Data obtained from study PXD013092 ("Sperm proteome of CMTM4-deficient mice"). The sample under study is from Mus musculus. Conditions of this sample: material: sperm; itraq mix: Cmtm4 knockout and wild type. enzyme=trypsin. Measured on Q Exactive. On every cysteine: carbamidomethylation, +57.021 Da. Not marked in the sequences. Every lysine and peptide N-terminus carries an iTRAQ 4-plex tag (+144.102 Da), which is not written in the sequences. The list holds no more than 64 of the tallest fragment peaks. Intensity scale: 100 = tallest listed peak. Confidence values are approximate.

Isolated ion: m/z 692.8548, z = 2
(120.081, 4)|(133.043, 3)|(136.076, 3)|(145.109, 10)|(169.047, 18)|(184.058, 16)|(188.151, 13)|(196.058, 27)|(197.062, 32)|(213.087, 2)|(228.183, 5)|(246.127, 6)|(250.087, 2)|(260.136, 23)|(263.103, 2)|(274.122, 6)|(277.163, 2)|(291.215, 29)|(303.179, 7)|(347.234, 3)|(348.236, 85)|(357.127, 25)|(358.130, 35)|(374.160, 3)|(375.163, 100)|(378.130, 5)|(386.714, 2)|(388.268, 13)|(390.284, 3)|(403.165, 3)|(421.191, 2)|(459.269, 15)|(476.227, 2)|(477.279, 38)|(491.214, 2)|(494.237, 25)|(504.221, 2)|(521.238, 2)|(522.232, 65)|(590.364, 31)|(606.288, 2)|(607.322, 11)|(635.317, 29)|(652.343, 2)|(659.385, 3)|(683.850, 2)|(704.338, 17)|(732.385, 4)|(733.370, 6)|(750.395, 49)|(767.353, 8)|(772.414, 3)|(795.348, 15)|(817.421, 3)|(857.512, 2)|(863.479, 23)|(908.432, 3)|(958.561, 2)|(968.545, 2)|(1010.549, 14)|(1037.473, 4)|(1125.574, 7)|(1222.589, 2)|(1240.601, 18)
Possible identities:
1. DDFLCLEGK (prob. 0.99)
Calculated monoisotopic mass: 1383.6948 Da
Share of listed intensity explained: 69%
Bonds covered: 8 of 8
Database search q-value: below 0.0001
Taxon: Mus musculus
Stretches of unproven order: none
Labelled peaks:
(120.081, 4) imm F|(133.043, 3) imm C(cam)|(136.076, 3) n/a|(145.109, 10) cleaved tag|(169.047, 18) n/a|(184.058, 16) n/a|(188.151, 13) n/a|(196.058, 27) n/a|(197.062, 32) n/a|(213.087, 2) n/a|(228.183, 5) n/a|(246.127, 6) int(LC-CO)|(250.087, 2) n/a|(260.136, 23) b1|(263.103, 2) int(DF)|(274.122, 6) int(LC)|(277.163, 2) n/a|(291.215, 29) y1|(303.179, 7) n/a|(347.234, 3) n/a|(348.236, 85) y2|(357.127, 25) n/a|(358.130, 35) n/a|(374.160, 3) n/a|(375.163, 100) b2|(378.130, 5) n/a|(386.714, 2) n/a|(388.268, 13) n/a|(390.284, 3) n/a|(403.165, 3) int(CLE)|(421.191, 2) int(FLC)|(459.269, 15) y3-H2O|(476.227, 2) n/a|(477.279, 38) y3|(491.214, 2) n/a|(494.237, 25) a3|(504.221, 2) b3-H2O|(521.238, 2) n/a|(522.232, 65) b3|(590.364, 31) y4|(606.288, 2) n/a|(607.322, 11) a4|(635.317, 29) b4|(652.343, 2) n/a|(659.385, 3) n/a|(683.850, 2) p-H2O++|(704.338, 17) n/a|(732.385, 4) y5-H2O|(733.370, 6) y5-NH3|(750.395, 49) y5|(767.353, 8) a5|(772.414, 3) n/a|(795.348, 15) b5|(817.421, 3) n/a|(857.512, 2) n/a|(863.479, 23) y6|(908.432, 3) b6|(958.561, 2) n/a|(968.545, 2) n/a|(1010.549, 14) y7|(1037.473, 4) b7|(1125.574, 7) y8|(1222.589, 2) n/a|(1240.601, 18) n/a